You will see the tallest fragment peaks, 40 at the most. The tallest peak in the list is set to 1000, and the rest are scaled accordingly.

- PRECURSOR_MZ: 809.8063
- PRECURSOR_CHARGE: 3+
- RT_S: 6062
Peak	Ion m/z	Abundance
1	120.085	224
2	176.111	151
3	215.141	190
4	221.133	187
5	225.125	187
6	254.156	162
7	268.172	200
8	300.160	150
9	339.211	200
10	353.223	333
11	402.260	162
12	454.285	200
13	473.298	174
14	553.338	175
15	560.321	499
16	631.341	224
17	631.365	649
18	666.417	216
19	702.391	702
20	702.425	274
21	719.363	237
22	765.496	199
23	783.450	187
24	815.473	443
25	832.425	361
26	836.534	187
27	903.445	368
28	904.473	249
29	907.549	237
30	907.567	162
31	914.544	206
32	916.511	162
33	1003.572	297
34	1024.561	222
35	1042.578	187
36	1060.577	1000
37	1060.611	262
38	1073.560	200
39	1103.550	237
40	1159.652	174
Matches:
1. FTPAVATLLVAAIVGSTLAASAGAVR - highly likely, 90%
PTMs: none; Precursor error: +3.0 ppm; Protein match: Uncharacterized protein (CHLRE_17g725650v5, A0A2K3CQL7); Position in protein: 315-340; Taxon: Chlamydomonas reinhardtii; Measured neutral mass: 2426.397 Da; Residues whose order the peaks leave open: F1-L9, V10-I13, S21-R26
Assignments: a2 (221.133); PAVATL internal (553.338); y6 (560.321); y7 (631.341); y8 (702.391); b8-H2O (783.450); y9 (815.473); b9 (914.544); y10 (916.511); y11 (1003.572); y12-H2O (1042.578); y12 (1060.577); y13 (1159.652)

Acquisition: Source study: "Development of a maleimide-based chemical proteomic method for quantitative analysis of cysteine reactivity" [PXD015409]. Origin (species): Chlamydomonas reinhardtii. Proteolysis was carried out with trypsin. MS used: TripleTOF 5600.